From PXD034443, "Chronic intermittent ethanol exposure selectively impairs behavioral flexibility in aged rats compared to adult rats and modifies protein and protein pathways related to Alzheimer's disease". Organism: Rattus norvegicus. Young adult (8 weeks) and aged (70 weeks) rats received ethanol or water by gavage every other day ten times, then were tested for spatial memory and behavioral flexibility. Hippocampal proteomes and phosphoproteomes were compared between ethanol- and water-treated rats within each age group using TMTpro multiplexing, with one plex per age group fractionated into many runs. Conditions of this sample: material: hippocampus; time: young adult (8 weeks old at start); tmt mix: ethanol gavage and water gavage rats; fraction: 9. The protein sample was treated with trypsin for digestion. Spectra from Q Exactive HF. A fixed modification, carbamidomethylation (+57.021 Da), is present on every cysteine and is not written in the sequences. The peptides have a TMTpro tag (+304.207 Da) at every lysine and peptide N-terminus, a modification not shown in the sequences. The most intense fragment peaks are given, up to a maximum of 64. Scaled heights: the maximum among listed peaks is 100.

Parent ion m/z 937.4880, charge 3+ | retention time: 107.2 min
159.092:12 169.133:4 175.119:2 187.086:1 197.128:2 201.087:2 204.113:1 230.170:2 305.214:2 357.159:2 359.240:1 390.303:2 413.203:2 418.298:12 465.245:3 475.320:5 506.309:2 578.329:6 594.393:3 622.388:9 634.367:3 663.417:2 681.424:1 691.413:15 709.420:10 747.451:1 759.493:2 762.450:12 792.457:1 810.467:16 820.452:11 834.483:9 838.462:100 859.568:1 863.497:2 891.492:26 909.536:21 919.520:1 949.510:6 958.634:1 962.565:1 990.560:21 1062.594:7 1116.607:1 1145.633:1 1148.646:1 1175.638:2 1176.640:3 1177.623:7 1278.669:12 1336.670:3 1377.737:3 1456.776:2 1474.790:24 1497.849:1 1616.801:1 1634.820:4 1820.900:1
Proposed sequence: CLIAEVWCPVTDLDSIQFALR
Estimated confidence: 0.99
Modified residues: only the fixed ones | Molecular formula: C120[13C]7H201N29[15N]2O36S2 | Calculated mass: 2809.4467 Da | Intensity explained: 50% | Protein's organism: Rattus norvegicus | Stretches of unproven order: A19-L20
Peak assignments: 175.119 is y1, 359.240 is y3, 506.309 is y4, 634.367 is y5, 747.451 is y6, 834.483 is y7, 949.510 is y8, 1062.594 is y9, 1177.623 is y10, 1278.669 is y11, 1377.737 is y12, 1474.790 is y13, 1634.820 is y14, 1820.900 is y15, 465.245 is b1, 578.329 is b2, 691.413 is b3, 762.450 is b4, 891.492 is b5, 990.560 is b6, 1176.640 is b7, 1336.670 is b8, 1456.776 is y13-H2O, 1616.801 is y14-H2O, 663.417 is a3, 863.497 is a5, 962.565 is a6, 1148.646 is a7, 169.133 is PV-CO internal, 197.128 is PV internal, 201.087 is AE internal, 357.159 is CPV internal, 413.203 is PVTD internal, 159.092 is imm. W, 305.214 is intact tag